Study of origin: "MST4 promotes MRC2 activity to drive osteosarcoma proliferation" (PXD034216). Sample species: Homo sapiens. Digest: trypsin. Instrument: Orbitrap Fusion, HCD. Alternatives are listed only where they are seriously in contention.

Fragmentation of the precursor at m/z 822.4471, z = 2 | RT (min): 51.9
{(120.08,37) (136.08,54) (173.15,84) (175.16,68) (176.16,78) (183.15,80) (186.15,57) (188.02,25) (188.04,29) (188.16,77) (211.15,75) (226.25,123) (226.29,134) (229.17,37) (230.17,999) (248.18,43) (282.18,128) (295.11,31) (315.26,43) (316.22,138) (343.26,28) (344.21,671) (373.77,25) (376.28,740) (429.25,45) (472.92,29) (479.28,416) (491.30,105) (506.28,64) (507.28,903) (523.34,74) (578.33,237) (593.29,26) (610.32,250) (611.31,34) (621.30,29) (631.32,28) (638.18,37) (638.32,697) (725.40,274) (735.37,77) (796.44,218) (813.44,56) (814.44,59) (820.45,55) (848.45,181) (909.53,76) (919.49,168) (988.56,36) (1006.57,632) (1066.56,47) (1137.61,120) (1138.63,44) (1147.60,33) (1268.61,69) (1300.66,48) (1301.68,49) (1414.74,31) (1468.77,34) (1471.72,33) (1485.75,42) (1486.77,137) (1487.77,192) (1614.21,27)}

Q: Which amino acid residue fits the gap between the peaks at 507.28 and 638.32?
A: The residue matching the gap of 131.04 is methionine (M), residue mass 131.04.

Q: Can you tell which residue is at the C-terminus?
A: Lysine, written K.

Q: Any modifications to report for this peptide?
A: Reportable modification: yes; a TMT 6/10/11-plex tag on the N-terminus and a TMT 6/10/11-plex tag on K10.

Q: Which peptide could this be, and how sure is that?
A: (tmt)-NYMPLAFSDK(tmt) - very high, 99%

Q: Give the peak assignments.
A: 376.28 (y1), 491.30 (y2), 578.33 (y3), 725.40 (y4), 796.44 (y5), 909.53 (y6), 1006.57 (y7), 1137.61 (y8), 344.21 (b1), 507.28 (b2), 638.32 (b3), 735.37 (b4), 848.45 (b5), 919.49 (b6), 1066.56 (b7), 1268.61 (b9), 988.56 (y7-H2O), 316.22 (a1), 479.28 (a2), 610.32 (a3), 820.45 (a5), 813.44 (precursor-H2O++), 183.15 (internal PL-CO), 211.15 (internal PL), 282.18 (internal PLA), 295.11 (internal YM), 429.25 (internal PLAF), 120.08 (F immonium), 136.08 (Y immonium), 230.17 (cleaved tag)

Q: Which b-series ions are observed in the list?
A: b1, b2, b3, b4, b5, b6, b7 and b9.